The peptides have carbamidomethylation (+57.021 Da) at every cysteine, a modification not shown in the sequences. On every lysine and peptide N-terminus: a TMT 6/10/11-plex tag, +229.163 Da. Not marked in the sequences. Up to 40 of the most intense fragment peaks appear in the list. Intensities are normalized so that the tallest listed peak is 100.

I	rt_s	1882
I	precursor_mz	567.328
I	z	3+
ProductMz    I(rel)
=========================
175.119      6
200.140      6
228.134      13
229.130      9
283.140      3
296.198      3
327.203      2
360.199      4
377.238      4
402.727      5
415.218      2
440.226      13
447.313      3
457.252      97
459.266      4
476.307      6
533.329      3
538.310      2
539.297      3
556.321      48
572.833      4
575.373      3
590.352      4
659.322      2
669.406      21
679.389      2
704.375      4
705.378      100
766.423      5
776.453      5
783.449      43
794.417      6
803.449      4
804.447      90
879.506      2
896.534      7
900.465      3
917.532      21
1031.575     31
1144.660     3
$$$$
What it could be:
- FVGGDVLNIVPGQR [very strong]
Modified residues: only the fixed ones
Monoisotopic mass: 1698.9620 Da
Explained intensity: 92%
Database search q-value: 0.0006
Precursor neutral mass: 1698.962 Da
Peptide ends: one end was not made by the enzyme
Stretches of unproven order: G12-Q13
Ion assignments: 175.119 (y1), 200.140 (internal-LN-CO), 228.134 (internal-LN), 229.130 (y4++), 283.140 (internal-PGQ), 327.203 (internal-VLN), 360.199 (y3), 377.238 (b1), 440.226 (y4-NH3), 457.252 (y4), 476.307 (b2), 533.329 (b3), 539.297 (y5-NH3), 556.321 (y5), 590.352 (b4), 669.406 (y6), 705.378 (b5), 766.423 (y7-NH3), 776.453 (a6), 783.449 (y7), 804.447 (b6), 879.506 (y8-NH3), 896.534 (y8), 917.532 (b7), 1031.575 (b8), 1144.660 (b9)

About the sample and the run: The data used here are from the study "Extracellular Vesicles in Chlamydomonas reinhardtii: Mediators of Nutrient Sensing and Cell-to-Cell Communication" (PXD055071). The biological material was derived from Chlamydomonas reinhardtii. Sample conditions: material: extracellular vesicles from culture medium. For digestion, trypsin was used. Acquisition: HCD on Orbitrap Fusion.